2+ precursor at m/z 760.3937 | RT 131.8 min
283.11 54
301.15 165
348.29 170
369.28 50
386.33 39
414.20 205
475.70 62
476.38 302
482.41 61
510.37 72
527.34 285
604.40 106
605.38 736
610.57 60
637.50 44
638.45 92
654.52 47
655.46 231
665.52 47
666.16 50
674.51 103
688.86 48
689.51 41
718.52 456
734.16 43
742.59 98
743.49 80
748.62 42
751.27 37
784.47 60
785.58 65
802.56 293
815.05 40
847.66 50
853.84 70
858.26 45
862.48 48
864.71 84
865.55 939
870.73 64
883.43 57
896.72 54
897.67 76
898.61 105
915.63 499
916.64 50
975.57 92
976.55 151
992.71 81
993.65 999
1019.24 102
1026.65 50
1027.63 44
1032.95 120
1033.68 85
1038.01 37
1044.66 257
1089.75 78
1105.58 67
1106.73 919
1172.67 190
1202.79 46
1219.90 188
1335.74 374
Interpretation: DGQILQFIEQYR(+10) (confidence 0.99)
Molecular formula: C62[13C]6H104N14[15N]4O21; Calculated mass: 1518.7706 Da; Explained intensity: 83%; Bond coverage: 10 of 11; Source protein: Glutamate--tRNA ligase (gltX, A6QEI0); Species: Staphylococcus aureus; Measured neutral mass: 1518.773 Da; Order not shown by the fragments: D1-G2
Labelled peaks:
348.29: y2 +YR(+10)
476.38: y3 +Q
605.38: y4 +E
718.52: y5 +I
865.55: y6 +F
993.65: y7 +Q
1106.73: y8 +L
1219.90: y9 +I
610.57: y9^2
674.51: y10^2 +Q
301.15: b3 +DGQ
414.20: b4 +I
527.34: b5 +L
655.46: b6 +Q
802.56: b7 +F
915.63: b8 +I
1044.66: b9 +E
1172.67: b10 +Q
1335.74: b11 +Y
847.66: y6-H2O
975.57: y7-H2O
976.55: y7-NH3
1089.75: y8-NH3
1202.79: y9-NH3
665.52: y10-H2O^2
283.11: b3-H2O
510.37: b5-NH3
637.50: b6-H2O
638.45: b6-NH3
784.47: b7-H2O
785.58: b7-NH3
897.67: b8-H2O
898.61: b8-NH3
1026.65: b9-H2O
386.33: a4
916.64: b8 iso1

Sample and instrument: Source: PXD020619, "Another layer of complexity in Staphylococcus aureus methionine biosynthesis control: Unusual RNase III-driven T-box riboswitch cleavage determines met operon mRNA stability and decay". Sample: Staphylococcus aureus subsp. aureus str. Newman. Proteins were proteolysed with trypsin. MS/MS fragmentation: CID. MS2 resolution: low (0.5 m/z tolerance).